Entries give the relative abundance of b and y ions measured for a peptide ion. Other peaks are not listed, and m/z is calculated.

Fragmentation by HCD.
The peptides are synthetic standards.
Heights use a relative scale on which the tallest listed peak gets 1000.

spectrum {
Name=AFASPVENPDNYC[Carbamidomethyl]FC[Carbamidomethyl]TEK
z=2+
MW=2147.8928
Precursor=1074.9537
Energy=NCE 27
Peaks
1859.757;40 y15+
1772.725;290 y14+
1675.673;60 y13+
1576.604;260 y12+
1447.562;410 y11+
1333.519;1000 y10+
1305.575;20 b12+
1236.466;70 y9+
1121.439;120 y8+
1007.396;100 y7+
965.901;60 y16++
930.382;340 y15++
886.866;980 y14++
844.333;150 y6+
816.389;110 b8+
724.284;20 y11++
702.346;120 b7+
684.302;120 y5+
667.263;60 y10++
573.303;80 b6+
537.234;110 y4+
474.235;40 b5+
377.182;150 b4+
290.150;160 b3+
276.155;20 y2+
219.113;180 b2+
147.113;20 y1+
}

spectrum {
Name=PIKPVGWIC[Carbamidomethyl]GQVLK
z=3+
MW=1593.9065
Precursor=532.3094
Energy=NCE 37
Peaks
1256.682;20 y11+
1159.629;20 y10+
1060.561;80 y9+
1003.539;20 y8+
891.545;30 b8+
817.460;320 y7+
778.461;240 b7+
704.376;1000 y6+
692.892;30 y12++
628.845;30 y11++
592.382;80 b6+
544.345;370 y5+
535.360;80 b5+
502.273;20 y8++
487.324;40 y4+
446.276;30 b8++
436.292;30 b4+
389.734;120 b7++
359.265;150 y3+
352.692;40 y6++
339.239;170 b3+
260.197;250 y2+
244.166;80 y4++
211.144;240 b2+
147.113;410 y1+
}

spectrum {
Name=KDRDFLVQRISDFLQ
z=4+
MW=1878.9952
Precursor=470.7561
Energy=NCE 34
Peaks
810.928;170 b13++
737.394;1000 b12++
579.823;10 b9++
515.257;20 b4+
491.932;160 b12+++
437.743;10 b7++
388.208;20 b6++
147.076;230 y1+
}

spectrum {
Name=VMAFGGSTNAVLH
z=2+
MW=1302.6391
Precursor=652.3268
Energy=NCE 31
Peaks
1204.578;20 y12+
1073.537;320 y11+
1002.500;270 y10+
855.432;630 y9+
798.410;170 y8+
741.389;70 y7+
654.357;80 y6+
602.793;20 y12++
553.309;60 y5+
537.272;30 y11++
501.754;120 y10++
449.222;20 b4+
439.266;60 y4+
428.220;20 y9++
368.229;90 y3+
302.153;620 b3+
269.161;230 y2+
231.116;1000 b2+
156.077;230 y1+
}